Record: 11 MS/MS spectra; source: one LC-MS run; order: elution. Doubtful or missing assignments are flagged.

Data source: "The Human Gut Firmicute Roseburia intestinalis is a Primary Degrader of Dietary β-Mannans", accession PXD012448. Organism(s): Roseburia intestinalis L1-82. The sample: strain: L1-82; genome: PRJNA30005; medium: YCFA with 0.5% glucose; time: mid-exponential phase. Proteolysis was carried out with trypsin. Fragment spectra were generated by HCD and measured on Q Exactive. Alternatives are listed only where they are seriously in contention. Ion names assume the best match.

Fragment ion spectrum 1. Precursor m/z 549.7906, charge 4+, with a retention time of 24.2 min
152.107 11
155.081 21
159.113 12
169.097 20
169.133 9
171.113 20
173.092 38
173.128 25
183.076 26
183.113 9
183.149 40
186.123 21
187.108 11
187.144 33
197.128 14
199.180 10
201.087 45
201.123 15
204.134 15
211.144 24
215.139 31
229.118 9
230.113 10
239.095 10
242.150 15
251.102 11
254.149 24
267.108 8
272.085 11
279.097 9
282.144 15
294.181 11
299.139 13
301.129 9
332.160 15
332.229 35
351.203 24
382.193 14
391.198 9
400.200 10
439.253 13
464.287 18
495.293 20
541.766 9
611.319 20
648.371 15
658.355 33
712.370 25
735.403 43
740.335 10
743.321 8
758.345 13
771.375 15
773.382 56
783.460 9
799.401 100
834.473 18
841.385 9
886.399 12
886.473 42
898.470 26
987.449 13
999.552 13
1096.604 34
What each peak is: 204.134 is y1, 332.229 is y2, 495.293 is y3, 658.355 is y4, 773.382 is y5, 886.473 is y6, 999.552 is y7, 1096.604 is y8, 215.139 is b2, 186.123 is y1-18, 187.108 is y1-17, 197.128 is b2-18, 541.766 is b9-18(2+), 187.144 is a2, 400.200 is VYH internal, 439.253 is PLID internal
Hits:
* LTVYHEQTQPLIDYYKK[Carbamidomethyl] (confidence 70%)
* LTVYHEQTQPLIDYYK[Carbamidomethyl]K (confidence 5%)

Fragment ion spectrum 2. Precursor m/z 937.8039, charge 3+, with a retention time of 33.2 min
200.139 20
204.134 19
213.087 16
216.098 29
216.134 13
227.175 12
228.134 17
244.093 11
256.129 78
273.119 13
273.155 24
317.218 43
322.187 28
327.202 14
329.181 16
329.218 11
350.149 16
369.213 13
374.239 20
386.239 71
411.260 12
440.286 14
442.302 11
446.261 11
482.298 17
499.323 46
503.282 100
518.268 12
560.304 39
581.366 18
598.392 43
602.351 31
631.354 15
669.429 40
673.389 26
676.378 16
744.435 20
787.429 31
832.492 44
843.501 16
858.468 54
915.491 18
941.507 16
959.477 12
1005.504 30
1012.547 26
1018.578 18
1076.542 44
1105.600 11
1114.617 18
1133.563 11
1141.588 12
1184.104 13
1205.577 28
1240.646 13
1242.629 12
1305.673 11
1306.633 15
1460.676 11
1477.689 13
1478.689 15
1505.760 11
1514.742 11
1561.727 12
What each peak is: 317.218 is y3, 446.261 is y4, 503.282 is y5, 602.351 is y6, 673.389 is y7, 787.429 is y8, 858.468 is y9, 1005.504 is y10, 1076.542 is y11, 1205.577 is y12, 1306.633 is y13, 1477.689 is y15, 273.155 is b2, 386.239 is b3, 499.323 is b4, 598.392 is b5, 669.429 is b6, 832.492 is b7, 1018.578 is b8, 1105.600 is b9, 941.507 is y10-64, 1012.547 is y11-64, 1141.588 is y12-64, 1242.629 is y13-64, 1460.676 is y15-17, 1514.742 is y16-64, 1561.727 is y16-17, 256.129 is b2-17, 369.213 is b3-17, 482.298 is b4-17, 581.366 is b5-17, 216.098 is SQ internal, 227.175 is II internal, 228.134 is AVG internal, 244.093 is GEG internal, 273.119 is TGN internal, 350.149 is YW internal, 1478.689 is y15 isotope
Hits:
* [Carbamidomethyl]-SKIIVAYWSQTGNTEAM[Oxidation]ANAVGEGIK (confidence 65%)
* SK[Carbamidomethyl]IIVAYWSQTGNTEAM[Oxidation]ANAVGEGIK (confidence 5%)

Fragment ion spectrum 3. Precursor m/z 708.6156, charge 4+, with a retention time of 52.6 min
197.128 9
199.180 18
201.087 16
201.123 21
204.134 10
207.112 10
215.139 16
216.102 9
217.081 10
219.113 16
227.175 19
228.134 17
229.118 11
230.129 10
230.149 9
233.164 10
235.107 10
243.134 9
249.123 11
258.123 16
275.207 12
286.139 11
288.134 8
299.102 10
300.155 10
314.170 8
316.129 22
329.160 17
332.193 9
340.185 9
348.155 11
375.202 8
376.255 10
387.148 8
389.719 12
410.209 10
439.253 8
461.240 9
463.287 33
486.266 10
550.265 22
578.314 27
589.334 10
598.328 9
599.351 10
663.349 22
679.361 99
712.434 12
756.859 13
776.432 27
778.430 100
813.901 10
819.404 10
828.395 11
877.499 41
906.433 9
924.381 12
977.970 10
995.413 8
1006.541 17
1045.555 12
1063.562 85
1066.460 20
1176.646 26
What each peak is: 275.207 is y2, 376.255 is y3, 463.287 is y4, 578.314 is y5, 679.361 is y6, 340.185 is y6(2+), 778.430 is y7, 389.719 is y7(2+), 877.499 is y8, 439.253 is y8(2+), 1006.541 is y9, 1063.562 is y10, 1176.646 is y11, 329.160 is b3, 924.381 is b8, 995.413 is b9, 1066.460 is b10, 1045.555 is y10-18, 199.180 is LL-28 internal, 201.087 is EA internal, 201.123 is VT internal, 215.139 is EL-28 internal, 217.081 is TD internal, 219.113 is FA internal, 227.175 is LL internal, 229.118 is EV internal, 230.129 is AW-28 internal, 230.149 is TK internal, 243.134 is EL internal, 258.123 is AW internal, 286.139 is GEV internal, 288.134 is WE-28 internal, 300.155 is LGE internal, 314.170 is AEL internal, 316.129 is WE internal, 348.155 is FAE internal, 461.240 is FAEL internal
Hits:
* AAWEEAEHAAKFAELLGEVVTDSTKK isolated at M+1 (confidence 99%)
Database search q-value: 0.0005

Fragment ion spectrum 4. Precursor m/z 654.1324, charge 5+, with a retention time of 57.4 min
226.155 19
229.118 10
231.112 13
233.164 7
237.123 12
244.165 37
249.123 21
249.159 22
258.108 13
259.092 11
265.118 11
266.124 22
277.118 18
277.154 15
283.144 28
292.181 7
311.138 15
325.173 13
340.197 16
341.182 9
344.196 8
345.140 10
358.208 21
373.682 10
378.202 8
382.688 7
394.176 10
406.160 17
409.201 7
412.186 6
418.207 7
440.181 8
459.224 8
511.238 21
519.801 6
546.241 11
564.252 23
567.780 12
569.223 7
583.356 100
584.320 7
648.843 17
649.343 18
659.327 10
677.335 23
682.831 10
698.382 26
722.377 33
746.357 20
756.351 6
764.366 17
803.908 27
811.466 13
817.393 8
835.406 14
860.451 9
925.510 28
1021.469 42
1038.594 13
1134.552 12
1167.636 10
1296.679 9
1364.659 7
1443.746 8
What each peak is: 244.165 is y2, 358.208 is y3, 583.356 is y5, 292.181 is y5(2+), 698.382 is y6, 811.466 is y7, 925.510 is y8, 1038.594 is y9, 519.801 is y9(2+), 1167.636 is y10, 584.320 is y10(2+), 1296.679 is y11, 648.843 is y11(2+), 1443.746 is y12, 722.377 is y12(2+), 803.908 is y13(2+), 860.451 is y14(2+), 266.124 is b3, 564.252 is b7, 677.335 is b8, 764.366 is b9, 382.688 is b9(2+), 835.406 is b10, 418.207 is b10(2+), 1021.469 is b12, 511.238 is b12(2+), 1134.552 is b13, 567.780 is b13(2+), 226.155 is y2-18, 340.197 is y3-18, 341.182 is y3-17, 546.241 is b7-18, 659.327 is b8-18, 746.357 is b9-18, 373.682 is b9-18(2+), 817.393 is b10-18, 409.201 is b10-18(2+), 1364.659 is b15-18, 682.831 is b15-18(2+), 649.343 is a8, 229.118 is DI internal, 231.112 is FT-18 internal, 237.123 is TY-28 internal, 249.123 is FT internal, 249.159 is YL-28 internal, 258.108 is AAD internal, 259.092 is EE internal, 265.118 is TY internal, 277.118 is FE internal, 277.154 is YL internal, 283.144 is YF-28 internal, 311.138 is YF internal, 345.140 is SAAD internal, 378.202 is TYL internal, 394.176 is FTY-18 internal, 406.160 is FEE internal, 412.186 is FTY internal, 440.181 is YFE internal, 569.223 is YFEE internal
Hits:
* AGHPGGSLSAADIFTYLYFEELNIDPKNPK isolated at M+2 (confidence 99%)
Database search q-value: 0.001

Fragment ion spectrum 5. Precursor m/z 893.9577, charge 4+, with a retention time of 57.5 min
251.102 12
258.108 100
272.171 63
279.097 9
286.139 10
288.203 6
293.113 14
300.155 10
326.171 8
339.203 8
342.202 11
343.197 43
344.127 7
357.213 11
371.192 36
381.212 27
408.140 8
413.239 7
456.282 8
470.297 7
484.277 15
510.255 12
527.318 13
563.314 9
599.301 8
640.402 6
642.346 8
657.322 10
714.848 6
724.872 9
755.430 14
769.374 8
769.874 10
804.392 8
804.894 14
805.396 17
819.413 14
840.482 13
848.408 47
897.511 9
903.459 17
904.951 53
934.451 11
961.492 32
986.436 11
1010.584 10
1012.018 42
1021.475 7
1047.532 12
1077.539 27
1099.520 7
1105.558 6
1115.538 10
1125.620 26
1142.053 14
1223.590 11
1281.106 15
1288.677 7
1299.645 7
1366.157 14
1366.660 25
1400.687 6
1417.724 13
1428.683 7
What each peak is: 381.212 is y3, 510.255 is y4, 657.322 is y5, 804.392 is y6, 903.459 is y7, 1115.538 is y9, 1400.687 is y11, 769.374 is y12(2+), 804.894 is y13(2+), 848.408 is y14(2+), 904.951 is y15(2+), 961.492 is y16(2+), 1012.018 is y17(2+), 1077.539 is y18(2+), 1142.053 is y19(2+), 1223.590 is y20(2+), 1281.106 is y21(2+), 1366.157 is y23(2+), 258.108 is b3, 371.192 is b4, 484.277 is b5, 599.301 is b6, 840.482 is b8, 897.511 is b9, 1010.584 is b10, 1125.620 is b11, 563.314 is b11(2+), 1288.677 is b12, 1417.724 is b13, 819.413 is b22(3+), 343.197 is a4, 456.282 is a5, 251.102 is DY-28 internal, 279.097 is DY internal, 286.139 is GID internal, 293.113 is YE internal, 300.155 is ADI internal, 342.202 is DIL internal, 357.213 is LDK internal, 408.140 is DYE internal, 413.239 is ADIL internal, 470.297 is ILDK internal, 769.874 is y12(2+) isotope, 805.396 is y13(2+) isotope, 1366.660 is y23(2+) isotope
Hits:
* AADILDKLGIDYEMTIISAHREPDVFFEYAK isolated at M+2 (confidence 99%)
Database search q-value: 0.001

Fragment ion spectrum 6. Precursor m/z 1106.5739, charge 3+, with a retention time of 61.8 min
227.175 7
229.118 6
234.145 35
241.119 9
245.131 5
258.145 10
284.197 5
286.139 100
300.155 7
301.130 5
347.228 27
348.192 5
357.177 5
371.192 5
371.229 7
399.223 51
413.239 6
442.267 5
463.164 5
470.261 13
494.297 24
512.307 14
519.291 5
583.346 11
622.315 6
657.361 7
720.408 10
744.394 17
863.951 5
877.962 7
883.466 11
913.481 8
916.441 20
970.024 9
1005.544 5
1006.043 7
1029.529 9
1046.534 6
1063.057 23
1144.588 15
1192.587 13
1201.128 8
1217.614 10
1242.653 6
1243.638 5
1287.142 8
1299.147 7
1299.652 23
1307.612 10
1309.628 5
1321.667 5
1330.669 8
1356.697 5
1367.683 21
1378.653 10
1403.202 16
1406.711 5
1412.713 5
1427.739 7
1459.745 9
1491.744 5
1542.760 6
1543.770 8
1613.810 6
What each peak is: 234.145 is y2, 347.228 is y3, 494.297 is y4, 657.361 is y5, 744.394 is y6, 916.441 is y8, 1029.529 is y9, 1192.587 is y10, 1307.612 is y11, 1378.653 is y12, 1491.744 is y13, 1217.614 is y21(2+), 1299.147 is y22(2+), 1367.683 is y23(2+), 1403.202 is y24(2+), 1459.745 is y25(2+), 286.139 is b3, 399.223 is b4, 512.307 is b5, 583.346 is b6, 720.408 is b7, 883.466 is b8, 1046.534 is b9, 877.962 is b15(2+), 913.481 is b16(2+), 970.024 is b17(2+), 1005.544 is b18(2+), 1063.057 is b19(2+), 1144.588 is b20(2+), 1201.128 is b21(2+), 1287.142 is b23(2+), 1330.669 is b24(2+), 1321.667 is b24-18(2+), 258.145 is a3, 371.229 is a4, 227.175 is IL internal, 229.118 is EV internal, 284.197 is AVI internal, 300.155 is LAD internal, 301.130 is HY internal, 348.192 is FLS internal, 357.177 is EVQ internal, 371.192 is ALAD internal, 1006.043 is b18(2+) isotope, 1299.652 is y22(2+) isotope
Hits:
* DAVILAHYYVRPEVQALADYIGDSYFLSK isolated at M+1 (confidence 99%)
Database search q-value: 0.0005

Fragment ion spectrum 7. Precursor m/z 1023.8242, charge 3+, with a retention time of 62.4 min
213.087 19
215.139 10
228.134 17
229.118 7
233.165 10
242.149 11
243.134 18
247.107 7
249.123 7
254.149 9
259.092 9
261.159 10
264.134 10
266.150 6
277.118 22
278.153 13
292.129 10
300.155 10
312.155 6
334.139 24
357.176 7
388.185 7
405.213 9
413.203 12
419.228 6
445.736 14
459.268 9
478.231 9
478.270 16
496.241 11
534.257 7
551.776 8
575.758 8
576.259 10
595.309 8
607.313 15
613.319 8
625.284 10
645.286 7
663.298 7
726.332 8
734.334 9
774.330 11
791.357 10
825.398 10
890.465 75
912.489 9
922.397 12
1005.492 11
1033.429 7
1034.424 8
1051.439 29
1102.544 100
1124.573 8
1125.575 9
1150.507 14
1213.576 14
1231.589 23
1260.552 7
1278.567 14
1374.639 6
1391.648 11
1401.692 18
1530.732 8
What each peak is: 278.153 is y2, 478.270 is y4, 607.313 is y5, 890.465 is y8, 445.736 is y8(2+), 1005.492 is y9, 1102.544 is y10, 551.776 is y10(2+), 1231.589 is y11, 1401.692 is y13, 1530.732 is y14, 292.129 is b2, 405.213 is b3, 534.257 is b4, 663.298 is b5, 734.334 is b6, 791.357 is b7, 922.397 is b8, 1051.439 is b9, 1150.507 is b10, 1278.567 is b11, 1391.648 is b12, 1213.576 is y11-18, 388.185 is b3-17, 645.286 is b5-18, 774.330 is b7-17, 1033.429 is b9-18, 1260.552 is b11-18, 264.134 is a2, 213.087 is PD internal, 215.139 is LE-28 internal, 228.134 is VQ internal, 229.118 is EV internal, 233.165 is LF-28 internal, 242.149 is QL internal, 243.134 is LE internal, 249.123 is FE-28 internal, 259.092 is EE internal, 261.159 is LF internal, 277.118 is FE internal, 300.155 is EGI internal, 334.139 is FEG internal, 357.176 is EVQ internal, 413.203 is PSVE internal, 496.241 is PDPSV internal, 613.319 is PSVETV internal, 625.284 is PDPSVE internal, 1034.424 is b9-18 isotope
Hits:
* QYLEEAGMEVQLFEGIEPDPSVETVMK isolated at M+1 (confidence 99%)
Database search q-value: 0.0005

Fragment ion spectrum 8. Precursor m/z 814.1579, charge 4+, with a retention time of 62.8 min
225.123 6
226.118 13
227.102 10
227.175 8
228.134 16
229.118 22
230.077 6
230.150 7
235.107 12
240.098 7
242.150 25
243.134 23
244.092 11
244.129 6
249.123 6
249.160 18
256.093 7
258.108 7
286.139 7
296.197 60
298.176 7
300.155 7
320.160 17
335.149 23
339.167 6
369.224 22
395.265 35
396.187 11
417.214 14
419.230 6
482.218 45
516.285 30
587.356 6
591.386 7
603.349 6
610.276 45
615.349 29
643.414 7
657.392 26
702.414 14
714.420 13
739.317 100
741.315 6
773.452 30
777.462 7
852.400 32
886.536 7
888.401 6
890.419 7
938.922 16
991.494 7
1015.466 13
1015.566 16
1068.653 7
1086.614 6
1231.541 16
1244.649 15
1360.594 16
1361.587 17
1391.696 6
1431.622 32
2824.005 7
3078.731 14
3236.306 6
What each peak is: 335.149 is y2, 482.218 is y3, 610.276 is y4, 739.317 is y5, 852.400 is y6, 1015.466 is y7, 1231.541 is y9, 1360.594 is y10, 1431.622 is y11, 888.401 is y14(2+), 938.922 is y15(2+), 320.160 is b3, 417.214 is b4, 516.285 is b5, 615.349 is b6, 714.420 is b7, 587.356 is a6, 225.123 is IE-18 internal, 228.134 is LN internal, 230.150 is TK internal, 235.107 is SF internal, 240.098 is EQ-18 internal, 243.134 is IE internal, 258.108 is EQ internal, 296.197 is VPV internal, 395.265 is VPVV internal, 1361.587 is y10 isotope
Hits:
* YGVPVVVTLNSFVTDTKAETDYIEQFC[Carbamidomethyl]R isolated at M+2 (confidence 95%)
* YGVPVVVTLN[Deamidated]SFVTDTKAETDYIEQFC[Carbamidomethyl]R isolated at M+1 (confidence 5%)
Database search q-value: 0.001

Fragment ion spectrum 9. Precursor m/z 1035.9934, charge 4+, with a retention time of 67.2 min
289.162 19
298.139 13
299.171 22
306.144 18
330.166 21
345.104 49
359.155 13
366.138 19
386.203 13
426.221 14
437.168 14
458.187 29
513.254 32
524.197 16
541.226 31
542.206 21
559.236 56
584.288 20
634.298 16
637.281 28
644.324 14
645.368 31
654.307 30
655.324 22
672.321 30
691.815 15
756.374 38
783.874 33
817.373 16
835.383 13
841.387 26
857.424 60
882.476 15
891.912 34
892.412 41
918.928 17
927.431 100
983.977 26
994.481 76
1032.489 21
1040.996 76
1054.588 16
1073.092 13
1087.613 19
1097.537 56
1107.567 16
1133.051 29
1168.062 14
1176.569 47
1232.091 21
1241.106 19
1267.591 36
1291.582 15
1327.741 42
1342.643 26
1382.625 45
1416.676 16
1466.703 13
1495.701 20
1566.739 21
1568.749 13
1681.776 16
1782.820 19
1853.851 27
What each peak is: 289.162 is y2, 426.221 is y3, 513.254 is y4, 584.288 is y5, 655.324 is y6, 756.374 is y7, 857.424 is y8, 994.481 is y9, 1107.567 is y10, 1267.591 is y11, 634.298 is y11(2+), 1382.625 is y12, 691.815 is y12(2+), 1495.701 is y13, 1566.739 is y14, 783.874 is y14(2+), 1681.776 is y15, 841.387 is y15(2+), 1782.820 is y16, 891.912 is y16(2+), 1853.851 is y17, 927.431 is y17(2+), 983.977 is y18(2+), 1040.996 is y19(2+), 1097.537 is y20(2+), 1133.051 is y21(2+), 1176.569 is y22(2+), 1342.643 is y25(2+), 1466.703 is y27(2+), 330.166 is b3, 559.236 is b5, 672.321 is b6, 835.383 is b7, 892.412 is b8, 918.928 is y17-17(2+), 1032.489 is y19-17(2+), 1168.062 is y22-17(2+), 1232.091 is y23-17(2+), 541.226 is b5-18, 542.206 is b5-17, 654.307 is b6-18, 817.373 is b7-18, 1291.582 is b12-17, 644.324 is a6, 299.171 is AIN internal, 306.144 is TFG internal, 345.104 is DND internal, 359.155 is ATDA internal, 386.203 is SAIN internal, 437.168 is YGTD internal, 458.187 is IDND internal
Hits:
* TIDNDIYGTDVTFGFQSAINIATDAIDC[Carbamidomethyl]IHTTAASHNR isolated at M+2 (confidence 98%)
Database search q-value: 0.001

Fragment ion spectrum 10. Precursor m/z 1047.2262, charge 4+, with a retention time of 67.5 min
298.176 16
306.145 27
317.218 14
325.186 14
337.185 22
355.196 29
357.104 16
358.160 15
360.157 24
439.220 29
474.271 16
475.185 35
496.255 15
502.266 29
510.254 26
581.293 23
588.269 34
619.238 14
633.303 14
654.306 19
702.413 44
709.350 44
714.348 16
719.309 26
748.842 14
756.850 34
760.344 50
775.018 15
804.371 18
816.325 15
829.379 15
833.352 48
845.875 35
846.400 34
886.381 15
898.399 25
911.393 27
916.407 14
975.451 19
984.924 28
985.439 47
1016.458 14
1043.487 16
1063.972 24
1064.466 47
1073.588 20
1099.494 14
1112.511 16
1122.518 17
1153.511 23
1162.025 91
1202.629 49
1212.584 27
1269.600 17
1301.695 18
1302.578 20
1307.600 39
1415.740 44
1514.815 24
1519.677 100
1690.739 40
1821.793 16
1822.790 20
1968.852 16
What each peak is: 439.220 is y3, 510.254 is y4, 581.293 is y5, 709.350 is y7, 975.451 is y9, 1122.518 is y10, 1307.600 is y12, 654.306 is y12(2+), 1519.677 is y14, 760.344 is y14(2+), 1690.739 is y16, 845.875 is y16(2+), 1821.793 is y17, 911.393 is y17(2+), 1968.852 is y18, 984.924 is y18(2+), 1063.972 is y20(2+), 1162.025 is y22(2+), 775.018 is y22(3+), 360.157 is b3, 475.185 is b4, 588.269 is b5, 719.309 is b6, 833.352 is b7, 1043.487 is b9, 829.379 is y8-17, 1153.511 is y22-17(2+), 816.325 is b7-17, 1112.511 is b10-18, 298.176 is PIS internal, 306.145 is SAF internal, 325.186 is NPI internal, 355.196 is PVSA internal, 358.160 is EDL internal, 502.266 is PVSAF internal, 633.303 is PVSAFM internal, 1064.466 is y20(2+) isotope, 1822.790 is y17 isotope
Hits:
* MVEDLMNPISLMDGDSLPVSAFMGNPDGQFEHGAAAYEK isolated at M+2 (confidence 99%)
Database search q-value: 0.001

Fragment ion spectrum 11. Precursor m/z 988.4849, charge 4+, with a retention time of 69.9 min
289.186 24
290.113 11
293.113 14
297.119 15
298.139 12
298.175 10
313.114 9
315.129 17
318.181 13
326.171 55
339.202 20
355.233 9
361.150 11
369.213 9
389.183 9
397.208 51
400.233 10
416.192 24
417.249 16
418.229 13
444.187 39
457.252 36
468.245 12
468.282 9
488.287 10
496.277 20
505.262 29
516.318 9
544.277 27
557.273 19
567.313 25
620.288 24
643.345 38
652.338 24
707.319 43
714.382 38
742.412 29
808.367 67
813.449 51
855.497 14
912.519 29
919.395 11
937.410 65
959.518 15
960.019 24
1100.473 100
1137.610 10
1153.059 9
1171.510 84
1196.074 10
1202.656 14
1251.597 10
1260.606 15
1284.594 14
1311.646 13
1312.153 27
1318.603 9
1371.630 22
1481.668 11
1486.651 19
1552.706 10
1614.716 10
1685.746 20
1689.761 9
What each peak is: 289.186 is y3, 418.229 is y4, 505.262 is y5, 620.288 is y6, 707.319 is y7, 808.367 is y8, 937.410 is y9, 1100.473 is y10, 1171.510 is y11, 1284.594 is y12, 1371.630 is y13, 1486.651 is y14, 1614.716 is y15, 1685.746 is y16, 397.208 is b4, 496.277 is b5, 567.313 is b6, 714.382 is b7, 813.449 is b8, 912.519 is b9, 919.395 is y9-18, 369.213 is a4, 468.282 is a5, 293.113 is YE internal, 298.139 is APE internal, 315.129 is AQD internal, 318.181 is VAF internal, 326.171 is PEV internal, 417.249 is VAFV internal, 544.277 is PEVAF internal, 643.345 is PEVAFV internal
Hits:
* VAPEVAFVVLN[Deamidated]GNYALQAGYSVAQDSLAYETSDSEAAK isolated at M+2 (confidence 70%)
* VAPEVAFVVLNGN[Deamidated]YALQAGYSVAQDSLAYETSDSEAAK isolated at M+2 (confidence 10%)
* VAPEVAFVVLNGNYALQAGYSVAQDSLAYETSDSEAAK isolated at M+3 (confidence 5%)